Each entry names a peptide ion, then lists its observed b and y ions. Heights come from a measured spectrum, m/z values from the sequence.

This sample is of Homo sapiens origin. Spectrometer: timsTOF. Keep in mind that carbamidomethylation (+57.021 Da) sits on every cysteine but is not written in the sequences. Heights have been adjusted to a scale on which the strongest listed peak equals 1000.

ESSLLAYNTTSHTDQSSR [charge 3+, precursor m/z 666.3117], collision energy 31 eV
304.114 / 338 <b3+>
349.183 / 159 <y3+>
415.691 / 398 <y7++>
417.198 / 711 <b4+>
459.207 / 647 <y8++>
477.242 / 259 <y4+>
509.731 / 657 <y9++>
530.282 / 408 <b5+>
560.255 / 736 <y10++>
592.269 / 632 <y5+>
601.319 / 249 <b6+>
617.276 / 498 <y11++>
693.316 / 403 <y6+>
698.808 / 463 <y12++>
734.327 / 1000 <y13++>
764.383 / 249 <b7+>
790.869 / 687 <y14++>
830.375 / 423 <y7+>
847.411 / 259 <y15++>
890.927 / 353 <y16++>
917.407 / 383 <y8+>
934.443 / 498 <y17++>
1018.455 / 383 <y9+>
1119.503 / 149 <y10+>
1233.545 / 219 <y11+>
1396.609 / 353 <y12+>

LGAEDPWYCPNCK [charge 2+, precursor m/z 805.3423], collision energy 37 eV
486.219 / 731 <b5+>
518.239 / 428 <y4+>
678.270 / 1000 <y5+>
769.352 / 269 <b7+>
932.415 / 353 <b8+>
1027.412 / 370 <y7+>
1124.465 / 521 <y8+>
1239.492 / 428 <y9+>

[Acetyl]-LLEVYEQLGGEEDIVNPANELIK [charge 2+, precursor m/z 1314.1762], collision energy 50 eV
497.297 / 361 <b4+>
502.324 / 336 <y4+>
784.456 / 312 <y7+>
898.499 / 631 <y8+>
917.461 / 533 <b7+>
997.568 / 1000 <y9+>
1030.546 / 459 <b8+>
1087.567 / 664 <b9+>
1225.679 / 394 <y11+>
1354.721 / 353 <y12+>

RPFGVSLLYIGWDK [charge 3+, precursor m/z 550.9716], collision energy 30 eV
262.140 / 383 <y2+>
379.221 / 320 <b7++>
448.219 / 132 <y3+>
458.251 / 455 <b4+>
505.241 / 605 <y4+>
557.319 / 455 <b5+>
597.332 / 272 <y10++>
618.325 / 1000 <y5+>
644.352 / 395 <b6+>
757.436 / 833 <b7+>
781.388 / 287 <y6+>
870.520 / 263 <b8+>
894.472 / 201 <y7+>
1007.556 / 192 <y8+>
1033.583 / 159 <b9+>
1094.588 / 180 <y9+>

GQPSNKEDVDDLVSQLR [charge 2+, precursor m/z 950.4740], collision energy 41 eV
715.446 / 692 <y6+>
945.500 / 479 <y8+>
1044.568 / 282 <y9+>
1070.475 / 837 <b10+>
1159.595 / 376 <y10+>
1185.502 / 649 <b11+>
1288.638 / 1000 <y11+>

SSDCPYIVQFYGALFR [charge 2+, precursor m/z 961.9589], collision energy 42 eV
435.271 / 455 <y3+>
450.129 / 870 <b4+>
506.309 / 1000 <y4+>
547.182 / 545 <b5+>
563.330 / 358 <y5+>
710.245 / 569 <b6+>
726.393 / 797 <y6+>
823.329 / 626 <b7+>
873.462 / 593 <y7+>
922.398 / 667 <b8+>
1001.520 / 959 <y8+>
1100.589 / 301 <y9+>
1197.525 / 309 <b10+>
1213.673 / 480 <y10+>
1360.588 / 471 <b11+>
1376.736 / 805 <y11+>
1417.609 / 447 <b12+>
1473.789 / 504 <y12+>
1488.646 / 699 <b13+>

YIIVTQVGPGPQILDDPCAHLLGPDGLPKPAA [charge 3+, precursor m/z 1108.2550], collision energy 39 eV
277.155 / 330 <b2+>
390.239 / 273 <b3+>
489.307 / 460 <b4+>
590.355 / 648 <b5+>
653.398 / 432 <y7+>
718.413 / 318 <b6+>
807.427 / 523 <y16++>
817.482 / 676 <b7+>
864.941 / 477 <y17++>
865.478 / 318 <y9+>
874.503 / 847 <b8+>
978.996 / 472 <y19++>
1028.578 / 568 <b10+>
1099.567 / 341 <y21++>
1176.604 / 222 <y23++>
1225.131 / 1000 <y24++>
1253.642 / 545 <y25++>
1253.689 / 148 <b12+>
1303.176 / 364 <y26++>
1367.205 / 477 <y27++>
1417.729 / 545 <y28++>
1523.805 / 364 <y30++>

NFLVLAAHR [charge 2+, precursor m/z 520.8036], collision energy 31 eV
262.119 / 144 <b2+>
312.178 / 82 <y2+>
375.203 / 407 <b3+>
383.215 / 189 <y3+>
454.252 / 353 <y4+>
474.271 / 89 <b4+>
567.336 / 1000 <y5+>
587.355 / 181 <b5+>
658.392 / 150 <b6+>
666.405 / 794 <y6+>
779.489 / 306 <y7+>
926.557 / 48 <y8+>

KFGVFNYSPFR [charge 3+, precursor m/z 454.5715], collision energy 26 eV
276.171 / 1000 <b2+>
322.187 / 549 <y2+>
419.240 / 759 <y3+>
432.261 / 744 <b4+>
506.272 / 677 <y4+>
669.336 / 496 <y5+>
693.372 / 526 <b6+>
856.435 / 338 <b7+>

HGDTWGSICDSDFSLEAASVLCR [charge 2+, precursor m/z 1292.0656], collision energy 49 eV
597.242 / 710 <b5+>
776.408 / 1000 <y7+>
854.379 / 400 <b8+>
905.451 / 430 <y8+>
1129.437 / 640 <b10+>

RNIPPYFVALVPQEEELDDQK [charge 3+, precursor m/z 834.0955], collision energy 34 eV
371.206 / 481 <b6++>
384.235 / 537 <b3+>
390.198 / 409 <y3+>
444.740 / 269 <b7++>
494.274 / 275 <b8++>
505.225 / 194 <y4+>
529.793 / 776 <b9++>
586.335 / 490 <b10++>
615.778 / 424 <y10++>
618.309 / 179 <y5+>
635.869 / 1000 <b11++>
665.312 / 236 <y11++>
741.404 / 140 <b6+>
747.352 / 173 <y6+>
812.946 / 164 <b14++>
877.467 / 179 <b15++>
888.473 / 164 <b7+>
987.541 / 224 <b8+>
1056.044 / 63 <b18++>
1058.578 / 119 <b9+>
1171.662 / 87 <b10+>
1230.548 / 522 <y10+>
1270.731 / 170 <b11+>
1329.617 / 143 <y11+>

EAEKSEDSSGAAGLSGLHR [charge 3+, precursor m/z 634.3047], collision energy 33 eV
273.132 / 346 <b5++>
312.178 / 737 <y2+>
370.214 / 469 <y7++>
405.733 / 456 <y8++>
469.762 / 294 <y10++>
482.199 / 640 <b9++>
482.283 / 158 <y4+>
545.257 / 254 <b5+>
546.228 / 158 <b11++>
569.315 / 1000 <y5+>
581.747 / 500 <b12++>
610.257 / 443 <b13++>
674.299 / 215 <b6+>
682.399 / 259 <y6+>
722.345 / 557 <y15++>
739.421 / 715 <y7+>
789.326 / 272 <b7+>
810.458 / 408 <y8+>
850.914 / 285 <y17++>
876.358 / 346 <b8+>
881.495 / 241 <y9+>
886.432 / 500 <y18++>
938.517 / 312 <y10+>
963.390 / 219 <b9+>
1020.412 / 329 <b10+>
1025.549 / 513 <y11+>
1091.449 / 417 <b11+>
1112.581 / 219 <y12+>
1162.486 / 246 <b12+>
1219.507 / 215 <b13+>
1443.682 / 145 <y15+>

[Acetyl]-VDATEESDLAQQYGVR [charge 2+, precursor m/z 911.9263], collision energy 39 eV
328.150 / 533 <b3+>
331.209 / 320 <y3+>
429.198 / 509 <b4+>
494.272 / 1000 <y4+>
558.241 / 615 <b5+>
622.331 / 331 <y5+>
687.283 / 296 <b6+>
750.389 / 456 <y6+>
774.315 / 314 <b7+>
821.426 / 420 <y7+>
889.342 / 497 <b8+>
934.510 / 539 <y8+>
1002.426 / 201 <b9+>
1049.537 / 254 <y9+>
1073.463 / 237 <b10+>
1136.569 / 260 <y10+>
1201.522 / 195 <b11+>
1265.612 / 539 <y11+>
1329.580 / 444 <b12+>
1394.655 / 237 <y12+>